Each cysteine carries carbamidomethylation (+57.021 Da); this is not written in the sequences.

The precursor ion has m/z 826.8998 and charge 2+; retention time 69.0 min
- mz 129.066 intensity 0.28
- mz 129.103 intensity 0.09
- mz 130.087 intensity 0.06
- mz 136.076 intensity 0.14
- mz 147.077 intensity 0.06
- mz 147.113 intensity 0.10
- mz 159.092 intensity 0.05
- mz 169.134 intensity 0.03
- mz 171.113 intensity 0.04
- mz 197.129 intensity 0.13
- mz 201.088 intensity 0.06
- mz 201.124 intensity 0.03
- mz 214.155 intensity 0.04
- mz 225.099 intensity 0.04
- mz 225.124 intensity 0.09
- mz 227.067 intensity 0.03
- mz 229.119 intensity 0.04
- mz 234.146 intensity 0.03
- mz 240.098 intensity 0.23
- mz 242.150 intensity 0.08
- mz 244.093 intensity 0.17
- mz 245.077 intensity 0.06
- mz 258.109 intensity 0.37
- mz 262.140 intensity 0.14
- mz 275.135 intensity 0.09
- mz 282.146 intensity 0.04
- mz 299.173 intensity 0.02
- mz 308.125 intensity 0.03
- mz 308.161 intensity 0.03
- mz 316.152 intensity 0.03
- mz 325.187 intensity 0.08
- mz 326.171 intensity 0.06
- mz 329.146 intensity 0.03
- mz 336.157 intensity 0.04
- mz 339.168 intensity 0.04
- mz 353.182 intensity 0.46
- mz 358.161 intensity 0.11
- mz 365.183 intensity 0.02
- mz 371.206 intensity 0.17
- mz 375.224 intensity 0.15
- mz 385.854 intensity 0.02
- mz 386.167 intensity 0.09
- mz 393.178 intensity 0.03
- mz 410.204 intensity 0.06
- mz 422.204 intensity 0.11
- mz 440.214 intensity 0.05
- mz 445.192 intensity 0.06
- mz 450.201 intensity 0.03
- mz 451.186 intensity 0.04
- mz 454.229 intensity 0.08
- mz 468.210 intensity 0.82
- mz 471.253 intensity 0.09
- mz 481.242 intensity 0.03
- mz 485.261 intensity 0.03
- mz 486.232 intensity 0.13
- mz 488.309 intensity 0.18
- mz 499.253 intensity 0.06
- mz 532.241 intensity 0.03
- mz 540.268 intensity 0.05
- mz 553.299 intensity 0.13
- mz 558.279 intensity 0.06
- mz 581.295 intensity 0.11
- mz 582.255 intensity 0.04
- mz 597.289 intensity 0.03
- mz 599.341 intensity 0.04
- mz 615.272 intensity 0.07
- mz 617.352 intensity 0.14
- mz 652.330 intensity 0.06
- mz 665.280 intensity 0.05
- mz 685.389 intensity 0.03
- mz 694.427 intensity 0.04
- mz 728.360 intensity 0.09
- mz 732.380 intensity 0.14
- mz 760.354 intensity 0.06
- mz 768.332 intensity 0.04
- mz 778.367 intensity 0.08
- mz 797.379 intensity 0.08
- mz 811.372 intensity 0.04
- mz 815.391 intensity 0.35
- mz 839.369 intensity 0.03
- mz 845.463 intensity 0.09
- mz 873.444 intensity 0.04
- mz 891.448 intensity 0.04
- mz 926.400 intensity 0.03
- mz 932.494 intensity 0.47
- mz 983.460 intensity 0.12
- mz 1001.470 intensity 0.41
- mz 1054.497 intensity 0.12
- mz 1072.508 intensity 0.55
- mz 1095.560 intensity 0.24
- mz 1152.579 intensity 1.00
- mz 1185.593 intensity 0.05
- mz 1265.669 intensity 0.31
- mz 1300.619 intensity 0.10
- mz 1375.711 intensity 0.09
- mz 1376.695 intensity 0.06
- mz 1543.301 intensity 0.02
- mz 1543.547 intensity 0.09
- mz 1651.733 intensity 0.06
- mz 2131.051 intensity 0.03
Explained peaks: 147.113 y1+ +K, 234.146 y2+ +S, 371.206 y3+ +H, 486.232 y4+ +D, 615.272 y5+ +E, 728.360 y6+ +L, 815.391 y7+ +S, 1001.470 y8+ +W, 1072.508 y9+ +A, 1185.593 y10+ +I, 1300.619 y11+ +D, 225.124 b2+ +(pyro)-QL, 353.182 b3+ +Q, 468.210 b4+ +D, 581.295 b5+ +I, 652.330 b6+ +A, 129.103 y1-H2O+, 130.087 y1-NH3+, 797.379 y7-H2O+, 983.460 y8-H2O+, 1054.497 y9-H2O+, 336.157 b3-NH3+, 450.201 b4-H2O+, 451.186 b4-NH3+, 197.129 a2+, 325.187 a3+, 440.214 a4+, 553.299 a5+, 358.161 int LED, 445.192 int SLED, 159.092 W immonium
Possible peptides: {"(pyro)-QLQDIAWSLEDHSK": "99%"}
Error: +0.5 ppm; Explained intensity: 42%; Bonds covered: 12 of 13; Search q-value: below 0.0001; Observed mass: 1651.785 Da; Residues whose order the peaks leave open: Q1-L2
Another precursor seems to contribute: GAEQLGYSLDELLDK, 2+, precursor 825.92. Ions: 129.066 b2+, 258.109 b3+, 262.140 y2+, 375.224 y3+, 386.167 b4+, 488.309 y4+, 499.253 b5+, 617.352 y5+, 732.380 y6+, 845.463 y7+, 932.494 y8+, 1095.560 y9+, 1152.579 y10+, 1265.669 y11+

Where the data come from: Cell pellets lysed in SDS/DTT with heating and sonication, FASP digestion with trypsin, desalted; nanoLC on a 50 cm C18 column with a 90 min gradient; Q Exactive data-dependent top-10 HCD. Experimental condition: organism: Treponema phagedenis; material: cell pellet. Protease used: trypsin. Instrument used: Q Exactive.